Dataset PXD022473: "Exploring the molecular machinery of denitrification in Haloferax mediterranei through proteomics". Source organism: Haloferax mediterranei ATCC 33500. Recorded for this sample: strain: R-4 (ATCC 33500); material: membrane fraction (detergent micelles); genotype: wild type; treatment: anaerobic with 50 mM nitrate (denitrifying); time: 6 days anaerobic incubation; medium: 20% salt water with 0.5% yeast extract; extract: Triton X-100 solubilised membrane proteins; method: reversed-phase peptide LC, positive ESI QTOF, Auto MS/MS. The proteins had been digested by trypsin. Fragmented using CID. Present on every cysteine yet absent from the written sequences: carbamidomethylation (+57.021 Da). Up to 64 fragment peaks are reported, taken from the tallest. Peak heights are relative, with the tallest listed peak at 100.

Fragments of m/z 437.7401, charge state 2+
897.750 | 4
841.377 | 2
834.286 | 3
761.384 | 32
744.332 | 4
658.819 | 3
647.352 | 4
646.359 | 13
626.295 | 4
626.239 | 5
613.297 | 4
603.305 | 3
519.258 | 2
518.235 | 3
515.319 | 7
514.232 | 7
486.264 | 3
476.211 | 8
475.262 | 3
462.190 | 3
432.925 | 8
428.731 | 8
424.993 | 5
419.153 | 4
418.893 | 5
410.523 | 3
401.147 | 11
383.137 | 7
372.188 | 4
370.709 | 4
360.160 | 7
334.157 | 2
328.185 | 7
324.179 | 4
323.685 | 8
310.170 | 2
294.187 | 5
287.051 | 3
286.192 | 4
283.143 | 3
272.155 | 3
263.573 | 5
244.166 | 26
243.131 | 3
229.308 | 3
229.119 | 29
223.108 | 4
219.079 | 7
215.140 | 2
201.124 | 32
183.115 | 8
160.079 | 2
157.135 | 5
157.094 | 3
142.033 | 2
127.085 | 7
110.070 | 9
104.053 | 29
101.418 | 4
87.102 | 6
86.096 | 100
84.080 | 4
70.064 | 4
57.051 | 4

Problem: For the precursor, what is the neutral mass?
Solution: (m/z − 1.00728) × 2 = 873.466 Da.

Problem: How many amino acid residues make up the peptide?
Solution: A total of 8 residues.

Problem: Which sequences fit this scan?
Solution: LDMTAVPK, probability 0.90

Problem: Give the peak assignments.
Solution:
mz,ion
244.166,y(2)
515.319,y(5)
646.359,y(6)
323.685,y(6)^2+
761.384,y(7)
229.119,b(2)
360.160,b(3)
372.188,y(7)-H2O^2+
514.232,b(5)-H2O
613.297,b(6)-H2O
201.124,a(2)
428.731,parent-H2O^2+
70.064,immonium P
84.080,immonium K-NH3
86.096,immonium L/I
104.053,immonium M

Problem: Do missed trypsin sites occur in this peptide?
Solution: None were missed.